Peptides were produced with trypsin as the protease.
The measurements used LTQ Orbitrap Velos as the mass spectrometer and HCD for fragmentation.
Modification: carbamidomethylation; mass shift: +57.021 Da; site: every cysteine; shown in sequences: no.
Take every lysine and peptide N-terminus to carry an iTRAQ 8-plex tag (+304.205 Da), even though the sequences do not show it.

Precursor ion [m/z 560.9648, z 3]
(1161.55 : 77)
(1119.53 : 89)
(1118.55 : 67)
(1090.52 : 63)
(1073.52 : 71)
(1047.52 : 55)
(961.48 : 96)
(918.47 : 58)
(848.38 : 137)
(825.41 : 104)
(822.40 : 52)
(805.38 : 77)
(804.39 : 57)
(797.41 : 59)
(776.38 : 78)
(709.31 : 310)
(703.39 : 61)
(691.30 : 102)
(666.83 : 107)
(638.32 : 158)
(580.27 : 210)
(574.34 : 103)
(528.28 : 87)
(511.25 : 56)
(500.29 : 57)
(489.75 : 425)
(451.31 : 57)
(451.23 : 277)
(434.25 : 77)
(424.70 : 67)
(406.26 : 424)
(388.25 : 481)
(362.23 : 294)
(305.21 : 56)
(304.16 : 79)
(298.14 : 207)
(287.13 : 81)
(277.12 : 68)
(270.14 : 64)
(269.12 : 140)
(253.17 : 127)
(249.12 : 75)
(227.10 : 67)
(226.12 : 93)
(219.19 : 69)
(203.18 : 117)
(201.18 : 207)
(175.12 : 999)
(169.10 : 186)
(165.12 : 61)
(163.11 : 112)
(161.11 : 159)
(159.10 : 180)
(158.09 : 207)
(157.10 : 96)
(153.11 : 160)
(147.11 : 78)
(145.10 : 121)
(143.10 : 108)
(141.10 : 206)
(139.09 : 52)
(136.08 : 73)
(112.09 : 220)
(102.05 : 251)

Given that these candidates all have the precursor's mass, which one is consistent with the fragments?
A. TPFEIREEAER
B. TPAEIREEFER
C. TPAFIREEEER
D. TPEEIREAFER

B, namely TPAEIREEFER.

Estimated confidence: confident
Peak identities: y1 at 175.12, y2 at 304.16, y3 at 451.23, y3(2+) at 226.12, y4 at 580.27, y5 at 709.31, y7(2+) at 489.75, y10(2+) at 638.32, b1 at 406.26, b3 at 574.34, b4 at 703.39, y1-NH3 at 158.09, y2-NH3 at 287.13, y5-H2O at 691.30, y6-NH3 at 848.38, y6-NH3(2+) at 424.70, y7-NH3 at 961.48, y8-NH3 at 1090.52, y9-NH3 at 1161.55, internal PA-CO at 141.10, internal PA at 169.10, internal EF-CO at 249.12, internal EF at 277.12, internal PAE at 298.14, internal EIRE at 528.28, Imm-E at 102.05, Imm-R-NH3 at 112.09, tag ion at 305.21